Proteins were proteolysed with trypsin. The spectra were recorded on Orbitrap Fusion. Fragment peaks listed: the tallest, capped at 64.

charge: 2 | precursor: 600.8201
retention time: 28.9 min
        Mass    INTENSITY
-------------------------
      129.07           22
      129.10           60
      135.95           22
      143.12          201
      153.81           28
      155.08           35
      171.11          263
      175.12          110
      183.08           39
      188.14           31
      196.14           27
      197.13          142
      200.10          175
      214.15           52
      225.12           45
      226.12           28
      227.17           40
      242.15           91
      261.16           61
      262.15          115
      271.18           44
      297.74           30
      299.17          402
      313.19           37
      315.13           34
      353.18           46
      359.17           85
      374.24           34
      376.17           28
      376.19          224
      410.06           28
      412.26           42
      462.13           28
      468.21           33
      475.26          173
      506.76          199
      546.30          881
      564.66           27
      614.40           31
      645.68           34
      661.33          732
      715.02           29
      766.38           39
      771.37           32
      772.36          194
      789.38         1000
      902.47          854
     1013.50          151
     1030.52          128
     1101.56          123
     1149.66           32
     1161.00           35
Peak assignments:
mz,ion
175.12,y1
262.15,y2
376.19,y3
475.26,y4
546.30,y5
661.33,y6
789.38,y7
902.47,y8
1030.52,y9
1101.56,y10
171.11,b2
299.17,b3
412.26,b4
359.17,y3-NH3
771.37,y7-H2O
772.36,y7-NH3
1013.50,y9-NH3
506.76,y9-H2O^2+
143.12,a2
271.18,a3
200.10,AQ internal
214.15,QL-CO internal
242.15,QL internal
313.19,AQL internal
315.13,QDA internal
Proposed sequence: VAQLQDAVNSR
Conf.: 99%
Modifications: none | Elemental formula: C49H85N17O18 | Calculated mass: 1199.6258 Da | Intensity explained: 86% | Bonds covered: 10 of 10 | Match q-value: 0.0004 | Stretches of unproven order: none